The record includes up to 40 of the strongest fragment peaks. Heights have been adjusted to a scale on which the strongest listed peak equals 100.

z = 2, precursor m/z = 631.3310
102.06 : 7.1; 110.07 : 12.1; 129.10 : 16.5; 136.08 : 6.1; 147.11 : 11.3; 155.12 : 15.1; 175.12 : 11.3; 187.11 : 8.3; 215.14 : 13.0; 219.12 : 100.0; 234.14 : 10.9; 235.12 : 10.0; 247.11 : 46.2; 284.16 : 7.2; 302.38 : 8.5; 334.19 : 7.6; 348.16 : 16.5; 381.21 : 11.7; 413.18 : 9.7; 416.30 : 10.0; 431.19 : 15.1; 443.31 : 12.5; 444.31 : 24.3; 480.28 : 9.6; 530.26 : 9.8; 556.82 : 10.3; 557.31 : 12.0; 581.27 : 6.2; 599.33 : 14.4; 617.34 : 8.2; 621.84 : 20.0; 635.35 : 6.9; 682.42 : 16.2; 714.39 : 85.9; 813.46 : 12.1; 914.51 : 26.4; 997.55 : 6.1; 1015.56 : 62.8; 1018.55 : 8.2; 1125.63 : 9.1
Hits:
1. M[+15.9949]VTTVPHVFSK: almost certain, 99%
Modified residues: oxidation on M1
Chemical formula: C57H92N14O16S
Calculated mass: 1260.6536 Da
Mass error: -4.9 ppm
Share of listed intensity explained: 70%
From protein: Mitogen-activated protein kinase kinase kinase 1 (MAP3K1, Q13233)
Residues whose order the peaks leave open: M1-V2
Annotated peaks: immonium H = 110.07, y1-H2O = 129.10, y1 = 147.11, a2 = 219.12, y2 = 234.14, int PH = 235.12, b2 = 247.11, b3-CH4SO = 284.16, int VPH = 334.19, b3 = 348.16, y3 = 381.21, b4-H2O = 431.19, y4 = 480.28, b5-H2O = 530.26, y5-H2O = 599.33, y5 = 617.34, y6 = 714.39, y7 = 813.46, y8 = 914.51, y9-H2O = 997.55, y9 = 1015.56

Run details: This sample is of Homo sapiens origin. The digestion used trypsin. The fragmentation method was HCD.